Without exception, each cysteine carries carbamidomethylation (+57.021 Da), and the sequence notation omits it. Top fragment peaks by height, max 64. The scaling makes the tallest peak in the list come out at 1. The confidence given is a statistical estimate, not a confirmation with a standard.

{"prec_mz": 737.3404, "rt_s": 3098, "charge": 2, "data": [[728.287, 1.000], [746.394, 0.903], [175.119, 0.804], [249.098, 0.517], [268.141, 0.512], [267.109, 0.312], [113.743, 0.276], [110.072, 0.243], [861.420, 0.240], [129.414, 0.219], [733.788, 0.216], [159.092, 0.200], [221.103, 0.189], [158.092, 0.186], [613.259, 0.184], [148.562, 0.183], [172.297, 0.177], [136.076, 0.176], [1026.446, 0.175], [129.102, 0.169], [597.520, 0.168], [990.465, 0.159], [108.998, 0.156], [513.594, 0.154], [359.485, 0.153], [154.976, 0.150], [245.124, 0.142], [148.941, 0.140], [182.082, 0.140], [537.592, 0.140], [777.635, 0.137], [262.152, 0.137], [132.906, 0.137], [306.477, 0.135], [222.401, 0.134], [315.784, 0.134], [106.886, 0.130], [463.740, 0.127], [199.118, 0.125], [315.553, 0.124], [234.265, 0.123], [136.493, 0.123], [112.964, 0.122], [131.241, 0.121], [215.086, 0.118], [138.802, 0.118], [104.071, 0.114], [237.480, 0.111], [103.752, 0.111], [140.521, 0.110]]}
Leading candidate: [Gln->pyro-Glu]-QRSEEDGLQWSR (confident, 99%)
Modifications: cyclisation to pyroglutamate on the N-terminus; Formula: C61H92N20O23; Monoisotopic mass: 1472.6644 Da; Precursor mass error: +1.2 ppm; Share of listed intensity explained: 43%; Backbone bonds with an ion: 7 of 11; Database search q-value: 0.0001
Ion assignments: {"728.287": "b6", "746.394": "y6", "175.119": "y1", "268.141": "b2", "861.420": "y7", "159.092": "immonium W", "158.092": "y1-NH3", "613.259": "b5", "1026.446": "b9", "990.465": "y8", "245.124": "y2-NH3", "262.152": "y2"}

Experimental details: The digestion used trypsin. Mass spectrometer used: Q Exactive.